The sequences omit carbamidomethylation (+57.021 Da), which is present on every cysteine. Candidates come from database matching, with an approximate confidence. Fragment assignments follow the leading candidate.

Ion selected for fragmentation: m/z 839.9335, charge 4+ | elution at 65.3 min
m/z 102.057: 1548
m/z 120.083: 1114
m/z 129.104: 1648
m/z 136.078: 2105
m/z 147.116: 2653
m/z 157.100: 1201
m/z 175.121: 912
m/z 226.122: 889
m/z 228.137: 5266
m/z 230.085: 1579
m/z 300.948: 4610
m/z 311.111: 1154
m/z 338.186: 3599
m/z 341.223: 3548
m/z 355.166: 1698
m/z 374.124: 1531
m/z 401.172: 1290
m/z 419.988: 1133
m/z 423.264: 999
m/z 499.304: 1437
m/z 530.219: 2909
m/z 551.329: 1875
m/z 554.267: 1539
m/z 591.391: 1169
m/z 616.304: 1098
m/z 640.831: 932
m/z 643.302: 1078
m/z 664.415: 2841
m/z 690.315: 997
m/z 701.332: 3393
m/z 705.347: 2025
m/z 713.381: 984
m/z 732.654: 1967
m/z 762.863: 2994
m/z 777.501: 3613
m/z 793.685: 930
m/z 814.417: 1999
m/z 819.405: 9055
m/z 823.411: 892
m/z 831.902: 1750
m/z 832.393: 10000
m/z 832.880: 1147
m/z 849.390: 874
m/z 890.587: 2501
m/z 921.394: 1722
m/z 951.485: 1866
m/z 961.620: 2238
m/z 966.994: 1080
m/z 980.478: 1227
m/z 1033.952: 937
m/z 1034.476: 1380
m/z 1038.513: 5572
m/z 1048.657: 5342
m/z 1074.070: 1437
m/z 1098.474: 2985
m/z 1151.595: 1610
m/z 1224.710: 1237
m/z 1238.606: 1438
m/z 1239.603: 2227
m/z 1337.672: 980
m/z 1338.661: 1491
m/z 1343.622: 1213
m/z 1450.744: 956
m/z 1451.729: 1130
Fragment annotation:
- E immonium, 102.057
- y(1)-18, 129.104
- Y immonium, 136.078
- y(1), 147.116
- b(2), 311.111
- internal PQE, 355.166
- y(3), 423.264
- y(4), 551.329
- y(5), 664.415
- b(19)(3+), 732.654
- y(6), 777.501
- y(7), 890.587
- b(16)(2+), 921.394
- y(8), 961.620
- b(18)(2+), 1033.952
- y(9), 1048.657
- b(19)(2+), 1098.474
Best candidate: YM[Oxidation]GTDHVENIDGKDYSPQEISAIILQYLK (90%)
Elemental formula: C149H230N36O50S; Precursor error: +22.8 ppm; Matched intensity: 28%; Cleavages seen: 12 of 28; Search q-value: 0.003; Protein match: Chaperone protein DnaK (dnaK, A0A1D2KP24); Location: 70-98; Organism: Brochothrix thermosphacta; Observed mass: 3355.705 Da; Order not fixed by the main ion series: Y1-M2, G3-S16, P17-Q18, Y27-L28

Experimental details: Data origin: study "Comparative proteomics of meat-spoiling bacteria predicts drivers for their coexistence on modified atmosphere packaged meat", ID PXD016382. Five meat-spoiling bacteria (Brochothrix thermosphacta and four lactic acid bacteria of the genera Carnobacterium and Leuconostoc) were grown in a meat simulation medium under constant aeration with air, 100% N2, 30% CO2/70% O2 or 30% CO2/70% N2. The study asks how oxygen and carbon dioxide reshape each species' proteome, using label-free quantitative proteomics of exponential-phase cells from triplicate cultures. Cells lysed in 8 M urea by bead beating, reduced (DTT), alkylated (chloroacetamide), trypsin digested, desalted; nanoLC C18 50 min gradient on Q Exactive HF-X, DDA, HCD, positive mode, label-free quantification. Conditions of this sample: material: bacterial cells; medium: meat simulation medium; time: exponential growth phase. Cleavage enzyme: trypsin. MS/MS on Q Exactive HF-X, fragmentation by HCD.